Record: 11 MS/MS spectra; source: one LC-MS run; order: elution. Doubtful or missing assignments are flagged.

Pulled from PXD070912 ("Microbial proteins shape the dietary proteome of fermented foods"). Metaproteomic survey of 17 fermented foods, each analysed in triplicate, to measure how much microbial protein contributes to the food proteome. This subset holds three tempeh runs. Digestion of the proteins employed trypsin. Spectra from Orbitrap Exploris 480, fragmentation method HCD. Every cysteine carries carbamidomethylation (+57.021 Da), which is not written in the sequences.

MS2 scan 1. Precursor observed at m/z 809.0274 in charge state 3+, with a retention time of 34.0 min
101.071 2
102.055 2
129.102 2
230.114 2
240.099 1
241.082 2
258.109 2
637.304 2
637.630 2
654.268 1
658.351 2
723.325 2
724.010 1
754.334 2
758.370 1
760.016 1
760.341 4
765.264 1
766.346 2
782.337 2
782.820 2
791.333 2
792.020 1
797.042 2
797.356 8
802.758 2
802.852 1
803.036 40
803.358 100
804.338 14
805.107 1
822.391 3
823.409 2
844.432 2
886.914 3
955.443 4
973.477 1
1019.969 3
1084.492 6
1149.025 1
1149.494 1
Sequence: unknown
Observed mass: 2424.060 Da

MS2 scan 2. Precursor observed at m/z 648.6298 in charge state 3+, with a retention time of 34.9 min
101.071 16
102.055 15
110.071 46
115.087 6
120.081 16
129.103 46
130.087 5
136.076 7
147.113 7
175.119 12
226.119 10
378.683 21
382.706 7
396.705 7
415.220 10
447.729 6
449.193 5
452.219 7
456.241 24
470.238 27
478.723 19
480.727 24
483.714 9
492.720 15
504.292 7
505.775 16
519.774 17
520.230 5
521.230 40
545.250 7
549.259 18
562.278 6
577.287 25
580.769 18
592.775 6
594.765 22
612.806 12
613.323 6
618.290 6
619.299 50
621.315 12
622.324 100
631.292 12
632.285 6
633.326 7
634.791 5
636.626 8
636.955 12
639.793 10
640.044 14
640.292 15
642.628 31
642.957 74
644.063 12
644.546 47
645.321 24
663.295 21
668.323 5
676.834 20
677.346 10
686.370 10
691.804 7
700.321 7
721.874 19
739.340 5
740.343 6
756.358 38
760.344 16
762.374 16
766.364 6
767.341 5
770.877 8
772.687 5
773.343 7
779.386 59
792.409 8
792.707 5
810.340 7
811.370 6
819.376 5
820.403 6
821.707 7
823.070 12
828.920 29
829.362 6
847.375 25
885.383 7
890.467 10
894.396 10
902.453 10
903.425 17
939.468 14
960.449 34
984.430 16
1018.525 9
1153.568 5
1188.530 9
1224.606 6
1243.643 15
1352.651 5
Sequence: KEADEM(ox)ADVRDYQTEK (low)
Observed mass: 1942.868 Da
Matched peaks:
- 101.071: immonium Q
- 102.055: immonium E
- 130.087: y1-NH3
- 136.076: immonium Y
- 147.113: y1
- 470.238: y7^2+
- 519.774: y8^2+
- 577.287: y9^2+
- 612.806: y10^2+
- 642.628: prec-H2O^3+
- 642.957: prec-NH3^3+
- 939.468: y7
- 1153.568: y9
- 1224.606: y10

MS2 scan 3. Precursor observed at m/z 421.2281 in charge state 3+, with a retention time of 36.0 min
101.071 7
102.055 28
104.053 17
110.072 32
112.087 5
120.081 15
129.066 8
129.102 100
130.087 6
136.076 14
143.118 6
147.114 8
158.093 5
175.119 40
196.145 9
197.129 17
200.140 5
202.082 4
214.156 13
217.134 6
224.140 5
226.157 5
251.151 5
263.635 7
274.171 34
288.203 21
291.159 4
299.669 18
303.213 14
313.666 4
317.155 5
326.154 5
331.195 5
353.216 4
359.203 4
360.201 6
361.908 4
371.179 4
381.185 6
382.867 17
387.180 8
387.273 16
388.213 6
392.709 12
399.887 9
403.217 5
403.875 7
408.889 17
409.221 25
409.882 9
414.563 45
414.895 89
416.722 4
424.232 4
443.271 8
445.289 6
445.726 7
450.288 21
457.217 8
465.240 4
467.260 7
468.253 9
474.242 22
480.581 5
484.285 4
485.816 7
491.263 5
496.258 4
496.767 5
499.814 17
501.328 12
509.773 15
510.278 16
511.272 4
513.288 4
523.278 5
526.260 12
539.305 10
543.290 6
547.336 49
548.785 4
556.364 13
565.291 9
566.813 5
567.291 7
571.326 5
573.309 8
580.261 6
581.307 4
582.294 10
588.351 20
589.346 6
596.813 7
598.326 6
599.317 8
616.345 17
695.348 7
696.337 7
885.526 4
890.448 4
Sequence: KREEMSNVLR (high)
Mass error: +1.3 ppm
Observed mass: 1260.662 Da
Matched peaks:
- 102.055: immonium E
- 104.053: immonium M
- 112.087: immonium R-NH3
- 158.093: y1-NH3
- 175.119: y1
- 263.635: b4-NH3^2+
- 288.203: y2
- 360.201: y6^2+
- 381.185: b6^2+
- 387.273: y3
- 484.285: y4-NH3
- 526.260: b4-NH3
- 543.290: b4
- 567.291: y9^2+
- 571.326: y5-NH3
- 588.351: y5

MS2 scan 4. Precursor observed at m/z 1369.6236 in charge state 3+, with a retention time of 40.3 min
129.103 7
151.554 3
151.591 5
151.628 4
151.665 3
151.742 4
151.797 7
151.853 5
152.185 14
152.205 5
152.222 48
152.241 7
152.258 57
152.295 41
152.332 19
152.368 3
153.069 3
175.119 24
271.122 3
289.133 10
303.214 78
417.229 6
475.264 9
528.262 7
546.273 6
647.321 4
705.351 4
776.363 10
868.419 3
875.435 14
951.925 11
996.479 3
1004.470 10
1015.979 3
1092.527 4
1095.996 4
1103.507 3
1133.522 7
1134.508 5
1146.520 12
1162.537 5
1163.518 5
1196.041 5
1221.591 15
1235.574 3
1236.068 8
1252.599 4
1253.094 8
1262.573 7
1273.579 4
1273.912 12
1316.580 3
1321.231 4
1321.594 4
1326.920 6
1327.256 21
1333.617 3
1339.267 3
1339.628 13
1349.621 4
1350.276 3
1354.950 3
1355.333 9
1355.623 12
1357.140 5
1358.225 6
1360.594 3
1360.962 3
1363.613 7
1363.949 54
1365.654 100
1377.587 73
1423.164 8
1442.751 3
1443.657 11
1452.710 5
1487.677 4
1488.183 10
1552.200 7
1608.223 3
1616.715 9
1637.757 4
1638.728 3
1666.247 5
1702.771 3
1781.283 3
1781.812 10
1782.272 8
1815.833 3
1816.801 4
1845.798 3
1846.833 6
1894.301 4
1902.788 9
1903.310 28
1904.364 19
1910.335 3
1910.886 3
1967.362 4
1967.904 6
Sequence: no confident match
Observed mass: 4105.849 Da

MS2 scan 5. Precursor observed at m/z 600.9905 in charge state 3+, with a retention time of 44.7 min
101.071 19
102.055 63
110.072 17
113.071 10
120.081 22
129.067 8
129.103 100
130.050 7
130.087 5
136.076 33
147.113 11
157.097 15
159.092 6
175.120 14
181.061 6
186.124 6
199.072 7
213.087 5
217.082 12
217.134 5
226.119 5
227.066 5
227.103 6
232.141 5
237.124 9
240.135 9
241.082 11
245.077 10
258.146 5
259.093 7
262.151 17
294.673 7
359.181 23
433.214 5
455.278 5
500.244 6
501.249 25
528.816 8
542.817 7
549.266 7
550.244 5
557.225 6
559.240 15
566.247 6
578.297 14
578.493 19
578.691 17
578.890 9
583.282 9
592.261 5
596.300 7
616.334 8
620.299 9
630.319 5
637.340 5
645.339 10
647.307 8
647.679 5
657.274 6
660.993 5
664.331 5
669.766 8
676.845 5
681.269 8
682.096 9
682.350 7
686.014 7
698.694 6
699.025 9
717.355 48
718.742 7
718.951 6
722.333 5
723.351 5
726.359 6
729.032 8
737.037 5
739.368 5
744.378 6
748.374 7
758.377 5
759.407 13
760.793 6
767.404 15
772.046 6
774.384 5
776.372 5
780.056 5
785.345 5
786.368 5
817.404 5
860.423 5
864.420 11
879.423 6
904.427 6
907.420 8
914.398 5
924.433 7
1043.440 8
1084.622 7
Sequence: AGGKLGKPEVFPAATDSR (high)
Mass error: -1.8 ppm
Observed mass: 1799.950 Da
Matched peaks:
- 101.071: a2
- 102.055: immonium E
- 120.081: immonium F
- 129.067: b2
- 175.120: y1
- 262.151: y2
- 359.181: y7^2+
- 542.817: b11^2+
- 549.266: y5
- 620.299: y6
- 717.355: y7
- 864.420: y8
- 1084.622: b11

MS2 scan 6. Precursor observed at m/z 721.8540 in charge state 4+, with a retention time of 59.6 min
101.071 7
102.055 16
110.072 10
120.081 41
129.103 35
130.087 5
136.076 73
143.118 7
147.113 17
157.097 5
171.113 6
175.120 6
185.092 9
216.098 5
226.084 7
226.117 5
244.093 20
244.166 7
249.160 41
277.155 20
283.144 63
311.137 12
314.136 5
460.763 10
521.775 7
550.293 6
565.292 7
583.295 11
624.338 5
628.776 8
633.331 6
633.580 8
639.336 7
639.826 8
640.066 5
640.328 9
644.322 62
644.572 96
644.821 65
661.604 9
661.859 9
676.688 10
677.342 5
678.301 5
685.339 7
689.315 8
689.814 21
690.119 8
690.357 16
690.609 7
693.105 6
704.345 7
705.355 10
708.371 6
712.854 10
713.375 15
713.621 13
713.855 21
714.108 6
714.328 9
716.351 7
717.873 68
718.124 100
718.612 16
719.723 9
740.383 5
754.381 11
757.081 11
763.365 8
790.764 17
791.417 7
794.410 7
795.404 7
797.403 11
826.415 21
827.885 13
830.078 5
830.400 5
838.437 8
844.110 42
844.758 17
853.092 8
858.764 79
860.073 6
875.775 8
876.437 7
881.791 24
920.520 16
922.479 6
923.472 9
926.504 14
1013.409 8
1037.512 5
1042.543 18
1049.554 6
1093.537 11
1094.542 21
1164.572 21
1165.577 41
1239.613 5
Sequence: FYPSEFGNDVDRTHAVEPAKSAFATK (high)
Mass error: +1.4 ppm
Observed mass: 2883.387 Da
Matched peaks:
- 102.055: immonium E
- 110.072: immonium H
- 120.081: immonium F
- 129.103: y1-H2O
- 130.087: y1-NH3
- 136.076: immonium Y
- 147.113: y1
- 283.144: a2
- 311.137: b2
- 314.136: int. PSE
- 460.763: y9^2+
- 624.338: y6
- 644.322: y24^4+
- 644.572: y24^4+ iso1
- 644.821: y24^4+ iso2
- 705.355: y20^3+
- 714.328: b12^2+
- 754.381: y21^3+
- 797.403: y22^3+
- 826.415: y23^3+
- 858.764: y24^3+
- 920.520: y9
- 1049.554: y10

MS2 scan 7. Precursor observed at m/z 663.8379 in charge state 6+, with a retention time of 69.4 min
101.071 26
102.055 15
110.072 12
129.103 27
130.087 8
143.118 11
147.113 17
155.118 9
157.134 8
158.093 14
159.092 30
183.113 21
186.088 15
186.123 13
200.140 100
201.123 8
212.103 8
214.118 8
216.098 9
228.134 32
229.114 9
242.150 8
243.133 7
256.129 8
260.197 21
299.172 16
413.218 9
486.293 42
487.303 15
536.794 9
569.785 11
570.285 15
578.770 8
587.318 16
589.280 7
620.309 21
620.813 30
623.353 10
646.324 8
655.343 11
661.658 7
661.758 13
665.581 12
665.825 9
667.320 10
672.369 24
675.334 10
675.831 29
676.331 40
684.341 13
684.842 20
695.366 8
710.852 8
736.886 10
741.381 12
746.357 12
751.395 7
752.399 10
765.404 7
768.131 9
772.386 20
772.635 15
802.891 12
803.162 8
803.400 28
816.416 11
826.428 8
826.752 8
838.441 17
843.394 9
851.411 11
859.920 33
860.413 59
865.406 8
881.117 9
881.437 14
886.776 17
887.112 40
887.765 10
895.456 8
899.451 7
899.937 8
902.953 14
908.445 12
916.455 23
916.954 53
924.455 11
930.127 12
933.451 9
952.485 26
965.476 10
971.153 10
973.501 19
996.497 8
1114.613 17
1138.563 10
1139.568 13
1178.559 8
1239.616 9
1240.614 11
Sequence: no peptide assigned
Observed mass: 3976.984 Da

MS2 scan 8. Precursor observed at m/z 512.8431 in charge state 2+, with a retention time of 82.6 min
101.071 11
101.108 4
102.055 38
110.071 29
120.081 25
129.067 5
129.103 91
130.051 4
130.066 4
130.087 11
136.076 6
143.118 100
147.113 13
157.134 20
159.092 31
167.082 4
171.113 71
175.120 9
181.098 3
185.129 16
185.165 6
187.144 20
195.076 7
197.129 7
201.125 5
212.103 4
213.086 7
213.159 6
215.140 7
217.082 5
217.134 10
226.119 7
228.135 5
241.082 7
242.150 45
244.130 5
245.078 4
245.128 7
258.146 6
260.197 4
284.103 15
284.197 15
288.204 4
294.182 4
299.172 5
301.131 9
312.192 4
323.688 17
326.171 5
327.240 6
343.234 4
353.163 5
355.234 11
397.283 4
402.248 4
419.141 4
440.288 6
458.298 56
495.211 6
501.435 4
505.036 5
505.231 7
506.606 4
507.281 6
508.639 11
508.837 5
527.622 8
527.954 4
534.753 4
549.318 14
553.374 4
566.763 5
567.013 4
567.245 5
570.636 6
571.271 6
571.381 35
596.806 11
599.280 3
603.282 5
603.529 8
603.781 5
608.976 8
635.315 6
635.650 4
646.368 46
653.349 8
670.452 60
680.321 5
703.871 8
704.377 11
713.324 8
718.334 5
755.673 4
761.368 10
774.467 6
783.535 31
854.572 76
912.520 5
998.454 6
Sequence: AVALVLPTLK (very high)
Mass error: +2.4 ppm
Observed mass: 1023.672 Da
Matched peaks:
- 101.108: immonium K
- 129.103: y1-H2O
- 130.087: y1-NH3
- 143.118: a2
- 147.113: y1
- 171.113: b2
- 242.150: b3
- 260.197: y2
- 284.197: int. VAL
- 294.182: int. LPT-H2O
- 312.192: int. LPT
- 327.240: a4
- 343.234: y3-H2O
- 355.234: b4
- 397.283: int. ALVL
- 440.288: y4-H2O
- 458.298: y4
- 553.374: y5-H2O
- 571.381: y5
- 670.452: y6
- 783.535: y7
- 854.572: y8
Probably co-isolated: KTISSEDKPFNLR, 3+, precursor 512.28. Ions: y1 175.120, y2 288.204, y3 402.248, y4 549.318, y5 646.368, b7 761.368, y6 774.467

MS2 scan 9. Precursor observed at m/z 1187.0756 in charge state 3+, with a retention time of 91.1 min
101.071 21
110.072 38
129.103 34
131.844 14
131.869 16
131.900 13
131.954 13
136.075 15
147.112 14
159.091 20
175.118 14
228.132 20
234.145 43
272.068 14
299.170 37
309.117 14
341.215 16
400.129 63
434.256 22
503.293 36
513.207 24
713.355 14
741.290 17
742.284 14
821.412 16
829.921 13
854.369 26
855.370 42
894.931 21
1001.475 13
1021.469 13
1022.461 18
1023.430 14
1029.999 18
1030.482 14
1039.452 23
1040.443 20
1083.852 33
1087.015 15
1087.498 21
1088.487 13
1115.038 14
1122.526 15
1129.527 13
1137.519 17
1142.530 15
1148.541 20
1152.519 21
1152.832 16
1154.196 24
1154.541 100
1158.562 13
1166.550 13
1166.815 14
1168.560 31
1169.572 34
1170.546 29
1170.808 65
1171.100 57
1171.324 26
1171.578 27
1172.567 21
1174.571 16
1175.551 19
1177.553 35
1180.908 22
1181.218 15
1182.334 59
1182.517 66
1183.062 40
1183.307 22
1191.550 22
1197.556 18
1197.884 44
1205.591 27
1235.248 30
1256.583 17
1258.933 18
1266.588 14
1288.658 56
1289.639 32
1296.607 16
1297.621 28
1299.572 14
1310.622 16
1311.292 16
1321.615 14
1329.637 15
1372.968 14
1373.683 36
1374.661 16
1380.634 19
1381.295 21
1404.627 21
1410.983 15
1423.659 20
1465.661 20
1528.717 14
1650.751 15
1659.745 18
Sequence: not identified
Observed mass: 3558.205 Da

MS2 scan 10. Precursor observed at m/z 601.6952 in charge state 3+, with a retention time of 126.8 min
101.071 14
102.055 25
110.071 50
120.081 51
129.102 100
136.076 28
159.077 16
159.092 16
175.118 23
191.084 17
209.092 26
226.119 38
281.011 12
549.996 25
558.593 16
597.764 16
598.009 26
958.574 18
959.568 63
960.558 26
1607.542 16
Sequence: no peptide assigned
Observed mass: 1802.064 Da

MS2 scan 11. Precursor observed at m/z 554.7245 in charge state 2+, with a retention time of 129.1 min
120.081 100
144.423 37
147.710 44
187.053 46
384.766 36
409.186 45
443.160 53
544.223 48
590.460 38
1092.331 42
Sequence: no confident match
Observed mass: 1107.434 Da